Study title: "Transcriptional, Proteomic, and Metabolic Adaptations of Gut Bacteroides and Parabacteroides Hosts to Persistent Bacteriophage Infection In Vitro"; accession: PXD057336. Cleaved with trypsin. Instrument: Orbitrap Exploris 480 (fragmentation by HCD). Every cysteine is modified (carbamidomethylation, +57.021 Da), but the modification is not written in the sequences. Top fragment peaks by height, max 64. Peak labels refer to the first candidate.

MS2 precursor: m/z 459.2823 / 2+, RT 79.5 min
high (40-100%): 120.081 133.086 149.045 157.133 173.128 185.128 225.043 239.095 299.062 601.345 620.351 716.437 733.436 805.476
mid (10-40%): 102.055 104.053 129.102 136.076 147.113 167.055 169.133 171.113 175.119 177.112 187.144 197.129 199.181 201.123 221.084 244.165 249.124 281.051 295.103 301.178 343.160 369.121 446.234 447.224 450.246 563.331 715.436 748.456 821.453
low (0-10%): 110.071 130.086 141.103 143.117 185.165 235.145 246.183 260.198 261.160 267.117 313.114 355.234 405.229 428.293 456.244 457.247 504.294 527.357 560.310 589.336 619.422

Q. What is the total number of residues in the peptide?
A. A total of 9 residues.

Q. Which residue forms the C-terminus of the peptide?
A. Residue: arginine (R).

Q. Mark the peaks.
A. 120.081 is immonium F, 157.133 is a2, 175.119 is y1, 185.128 is b2, 355.234 is b4, 450.246 is y4, 563.331 is y5, 620.351 is y6, 733.436 is y7

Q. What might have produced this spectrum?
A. ALLGLGFAR (0.99)

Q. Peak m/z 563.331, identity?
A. m/z 563.331 corresponds to y5, i.e. the last 5 residues (LGFAR), charge 1+.

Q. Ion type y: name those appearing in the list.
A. y1, y4, y5, y6 and y7.

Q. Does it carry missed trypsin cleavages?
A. No.